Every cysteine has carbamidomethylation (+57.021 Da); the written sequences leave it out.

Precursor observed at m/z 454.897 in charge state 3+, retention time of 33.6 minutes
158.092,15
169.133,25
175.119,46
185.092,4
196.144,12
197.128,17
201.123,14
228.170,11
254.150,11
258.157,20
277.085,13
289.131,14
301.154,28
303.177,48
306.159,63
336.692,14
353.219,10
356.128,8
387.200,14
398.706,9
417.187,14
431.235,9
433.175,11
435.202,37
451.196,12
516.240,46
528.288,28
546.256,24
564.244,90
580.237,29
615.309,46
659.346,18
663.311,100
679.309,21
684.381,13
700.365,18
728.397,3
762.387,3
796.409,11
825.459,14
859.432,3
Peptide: VKM[Oxidation]EPVVEEMR, 99%
Modifications: oxidation on M3 | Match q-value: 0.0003 | Protein: Apolipoprotein A-I (APOA1, B5XBH3) | Position in protein: 159-169 | Species: Salmo salar | Order taken from the database: V1-K2, M3-E4
Peak labels: y1-NH3 158.092 | internal PV-CO 169.133 | y1 175.119 | internal PV 197.128 | b2 228.170 | internal M[Oxidation]E 277.085 | y2-NH3 289.131 | b5^2 301.154 | y2 306.159 | y3-H2O 417.187 | y3 435.202 | y4 564.244 | y5 663.311 | b6 700.365 | y6 762.387 | y7 859.432

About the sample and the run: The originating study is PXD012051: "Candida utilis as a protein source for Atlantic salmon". The sample under study is from Salmo salar. Recorded for this sample: material: blood plasma. Digest: trypsin. Spectrometer: Q Exactive.